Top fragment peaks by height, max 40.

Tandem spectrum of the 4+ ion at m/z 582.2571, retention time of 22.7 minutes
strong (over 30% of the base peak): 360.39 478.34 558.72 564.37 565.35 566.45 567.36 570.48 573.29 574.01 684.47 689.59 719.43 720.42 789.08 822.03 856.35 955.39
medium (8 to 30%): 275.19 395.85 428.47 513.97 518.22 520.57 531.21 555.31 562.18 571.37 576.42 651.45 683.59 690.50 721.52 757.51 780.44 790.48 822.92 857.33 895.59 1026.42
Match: FLNHSTEHQC[Carbamidomethyl]MQEFM[Oxidation]DKK (confidence 0.75); else FLNHSTEHQC[Carbamidomethyl]M[Oxidation]QEFMDKK (confidence 0.15)
Assignments (best match):
  275.19 y(2)+
  651.45 y(15)+++
  684.47 y(5)+
  689.59 y(16)+++
  757.51 b(12)++
  822.03 b(13)++
  895.59 b(14)++
  1026.42 b(16)++

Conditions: Sample conditions: run type: standard; material: synthetic tryptic peptide pool. Data were collected with CID fragmentation on Orbitrap Fusion ETD. MS2 resolution: low (0.5 m/z tolerance). No biological sample was used; the peptides were synthesised.